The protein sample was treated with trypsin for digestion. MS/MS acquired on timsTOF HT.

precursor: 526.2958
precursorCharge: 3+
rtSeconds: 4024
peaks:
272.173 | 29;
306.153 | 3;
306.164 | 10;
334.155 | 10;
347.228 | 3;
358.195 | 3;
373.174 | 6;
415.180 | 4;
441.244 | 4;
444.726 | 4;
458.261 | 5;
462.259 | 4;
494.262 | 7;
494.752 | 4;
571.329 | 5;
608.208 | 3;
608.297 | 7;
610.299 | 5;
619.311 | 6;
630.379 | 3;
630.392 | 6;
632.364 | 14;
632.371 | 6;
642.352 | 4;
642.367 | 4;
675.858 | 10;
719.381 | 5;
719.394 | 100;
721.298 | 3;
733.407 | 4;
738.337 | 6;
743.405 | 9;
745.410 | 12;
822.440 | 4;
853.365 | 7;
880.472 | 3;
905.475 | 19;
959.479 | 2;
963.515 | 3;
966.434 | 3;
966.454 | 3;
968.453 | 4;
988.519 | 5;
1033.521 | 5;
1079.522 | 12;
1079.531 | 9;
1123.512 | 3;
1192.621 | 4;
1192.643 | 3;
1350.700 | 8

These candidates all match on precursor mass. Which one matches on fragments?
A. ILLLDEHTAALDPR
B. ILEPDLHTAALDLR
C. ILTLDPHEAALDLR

Answer: A (ILLLDEHTAALDPR).

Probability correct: 0.99
Fragment matches: 272.173 y2 | 675.858 y12^2 | 743.405 y7 | 1350.700 y12 | 619.311 y11^2 | 571.329 y5 | 610.299 y11-18^2 | 642.352 y6 | 880.472 y8
Likely also present: FWSGIDLSK (2+, m/z 526.78): 334.155 b2 | 347.228 y3 | 462.259 y4 | 632.364 y6 | 719.394 y7 | 905.475 y8